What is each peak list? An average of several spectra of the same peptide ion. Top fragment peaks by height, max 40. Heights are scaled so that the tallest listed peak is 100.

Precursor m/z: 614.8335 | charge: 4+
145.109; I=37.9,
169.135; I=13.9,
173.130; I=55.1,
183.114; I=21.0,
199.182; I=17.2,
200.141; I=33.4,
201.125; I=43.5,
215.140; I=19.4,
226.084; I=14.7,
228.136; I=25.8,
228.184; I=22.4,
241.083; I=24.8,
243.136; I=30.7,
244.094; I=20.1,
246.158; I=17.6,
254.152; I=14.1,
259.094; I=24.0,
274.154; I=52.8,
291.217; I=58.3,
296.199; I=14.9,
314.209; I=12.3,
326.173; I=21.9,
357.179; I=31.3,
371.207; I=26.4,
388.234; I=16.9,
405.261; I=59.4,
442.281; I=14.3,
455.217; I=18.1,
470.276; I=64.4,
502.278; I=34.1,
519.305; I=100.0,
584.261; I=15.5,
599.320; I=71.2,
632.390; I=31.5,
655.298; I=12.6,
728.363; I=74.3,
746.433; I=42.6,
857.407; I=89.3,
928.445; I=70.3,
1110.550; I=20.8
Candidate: (+144.10)-EPVEEEAISIIENININNK(+144.10)
Confidence in the match: 0.99
Close rivals: none
Elemental formula: C101[13C]6H178N26[15N]2O37
Explained intensity: 95%
Bond coverage: 12 of 18
Annotated peaks:
145.109; I=37.9 [tag ion],
169.135; I=13.9 [none],
173.130; I=55.1 [internal-IS-CO],
183.114; I=21.0 [internal-IS-H2O],
199.182; I=17.2 [none],
200.141; I=33.4 [internal-NI-CO],
201.125; I=43.5 [internal-IS],
215.140; I=19.4 [internal-IE-CO],
226.084; I=14.7 [internal-EN-H2O],
228.136; I=25.8 [internal-NI],
228.184; I=22.4 [none],
241.083; I=24.8 [internal-EE-H2O],
243.136; I=30.7 [internal-IE],
244.094; I=20.1 [internal-EN],
246.158; I=17.6 [a1+],
254.152; I=14.1 [none],
259.094; I=24.0 [internal-EE],
274.154; I=52.8 [b1+],
291.217; I=58.3 [y1+],
296.199; I=14.9 [internal-ISI-H2O],
314.209; I=12.3 [internal-ISI],
326.173; I=21.9 [internal-PVE],
357.179; I=31.3 [internal-IEN],
371.207; I=26.4 [b2+],
388.234; I=16.9 [y2-NH3+],
405.261; I=59.4 [y2+],
442.281; I=14.3 [a3+],
455.217; I=18.1 [internal-PVEE],
470.276; I=64.4 [b3+],
502.278; I=34.1 [y3-NH3+],
519.305; I=100.0 [y3+],
584.261; I=15.5 [internal-PVEEE],
599.320; I=71.2 [b4+],
632.390; I=31.5 [y4+],
655.298; I=12.6 [internal-PVEEEA],
728.363; I=74.3 [b5+],
746.433; I=42.6 [y5+],
857.407; I=89.3 [b6+],
928.445; I=70.3 [b7+],
1110.550; I=20.8 [b9-H2O+]

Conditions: Species of origin: Plasmodium falciparum. Fragmentation method: HCD.